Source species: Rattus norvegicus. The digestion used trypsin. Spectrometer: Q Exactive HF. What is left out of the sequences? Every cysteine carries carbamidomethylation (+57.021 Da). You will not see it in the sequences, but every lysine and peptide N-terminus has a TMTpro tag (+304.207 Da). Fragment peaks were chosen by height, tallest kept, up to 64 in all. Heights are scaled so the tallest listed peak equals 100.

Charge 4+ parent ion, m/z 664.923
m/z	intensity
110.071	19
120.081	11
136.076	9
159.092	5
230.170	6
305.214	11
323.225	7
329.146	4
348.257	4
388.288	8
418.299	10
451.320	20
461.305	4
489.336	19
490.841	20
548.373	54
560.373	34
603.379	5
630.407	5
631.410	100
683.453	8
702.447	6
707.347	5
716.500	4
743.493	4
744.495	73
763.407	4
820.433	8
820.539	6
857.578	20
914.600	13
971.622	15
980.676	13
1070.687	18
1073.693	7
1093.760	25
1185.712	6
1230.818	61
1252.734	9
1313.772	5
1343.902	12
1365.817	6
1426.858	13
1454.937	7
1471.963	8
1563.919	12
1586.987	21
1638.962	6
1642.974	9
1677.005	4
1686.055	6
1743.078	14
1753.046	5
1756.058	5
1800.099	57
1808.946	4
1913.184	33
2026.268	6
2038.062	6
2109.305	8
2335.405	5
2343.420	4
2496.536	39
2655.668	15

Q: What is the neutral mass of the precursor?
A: In daltons, 2655.663, from (m/z − 1.00728) × 4.

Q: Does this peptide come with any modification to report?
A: None.

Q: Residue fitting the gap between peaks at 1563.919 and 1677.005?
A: Peak-to-peak difference 113.086; matches leucine or isoleucine (L/I), residue mass 113.084.

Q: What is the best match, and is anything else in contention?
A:
* LAAAILGGVDQIHIKPK, probability 0.99

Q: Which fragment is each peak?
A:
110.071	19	imm(H)
120.081	11	none
136.076	9	none
159.092	5	none
230.170	6	none
305.214	11	whole tag
323.225	7	none
329.146	4	int(GGVD)
348.257	4	none
388.288	8	none
418.299	10	b1
451.320	20	y1
461.305	4	none
489.336	19	b2
490.841	20	y3++
548.373	54	y2
560.373	34	b3
603.379	5	none
630.407	5	none
631.410	100	b4
683.453	8	int(HIK)
702.447	6	none
707.347	5	none
716.500	4	a5
743.493	4	none
744.495	73	b5
763.407	4	none
820.433	8	none
820.539	6	none
857.578	20	b6
914.600	13	b7
971.622	15	b8
980.676	13	y3
1070.687	18	b9
1073.693	7	none
1093.760	25	y4
1185.712	6	b10
1230.818	61	y5
1252.734	9	none
1313.772	5	b11
1343.902	12	y6
1365.817	6	none
1426.858	13	b12
1454.937	7	y7-NH3
1471.963	8	y7
1563.919	12	b13
1586.987	21	y8
1638.962	6	none
1642.974	9	none
1677.005	4	b14
1686.055	6	y9
1743.078	14	y10
1753.046	5	none
1756.058	5	none
1800.099	57	y11
1808.946	4	none
1913.184	33	y12
2026.268	6	y13
2038.062	6	none
2109.305	8	b15
2335.405	5	none
2343.420	4	none
2496.536	39	none
2655.668	15	none